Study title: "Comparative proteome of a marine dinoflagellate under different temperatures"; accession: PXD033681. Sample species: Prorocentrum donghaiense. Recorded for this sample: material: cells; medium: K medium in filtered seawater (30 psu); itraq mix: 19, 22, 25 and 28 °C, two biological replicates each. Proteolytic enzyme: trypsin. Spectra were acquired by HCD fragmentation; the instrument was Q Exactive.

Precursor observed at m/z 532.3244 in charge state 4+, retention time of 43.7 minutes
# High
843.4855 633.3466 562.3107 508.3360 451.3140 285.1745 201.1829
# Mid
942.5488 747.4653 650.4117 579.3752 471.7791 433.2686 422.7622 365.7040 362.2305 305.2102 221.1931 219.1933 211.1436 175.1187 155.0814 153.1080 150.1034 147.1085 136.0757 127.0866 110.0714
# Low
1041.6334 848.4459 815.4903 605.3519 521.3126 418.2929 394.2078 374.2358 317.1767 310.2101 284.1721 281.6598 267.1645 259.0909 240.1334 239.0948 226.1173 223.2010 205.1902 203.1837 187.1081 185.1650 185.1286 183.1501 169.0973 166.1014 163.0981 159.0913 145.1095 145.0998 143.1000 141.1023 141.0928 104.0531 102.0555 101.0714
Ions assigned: 451.31: y1 | 508.34: y2 | 579.38: y3 | 650.41: y4 | 747.47: y5 | 374.24: y5²⁺ | 422.76: y6²⁺ | 362.23: b1 | 433.27: b2 | 562.31: b3 | 633.35: b4 | 843.49: b6 | 942.55: b7 | 1041.63: b8 | 605.35: a4 | 815.49: a6 | 127.09: GP-CO internal | 141.10: AP-CO internal | 155.08: GP internal | 169.10: AP internal | 183.15: PL-CO internal | 185.13: IA internal | 211.14: PL internal | 226.12: AGP internal | 240.13: PAA internal | 310.21: PLV internal | 394.21: PPAAG internal | 102.06: immonium E | 305.21: intact tag
Proposed sequence: (+304.21)-GAEAPLVVIAGPPAAGK(+304.21)
Conf.: near certain
Mods: an iTRAQ 8-plex tag on the N-terminus and an iTRAQ 8-plex tag on K17; Chemical formula: C83[13C]14H164N24[15N]2O26; Matched intensity: 57%; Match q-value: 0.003; Protein match: UBC core domain-containing protein (PCOR1329_LOCUS61413, A0ABN9VYG2)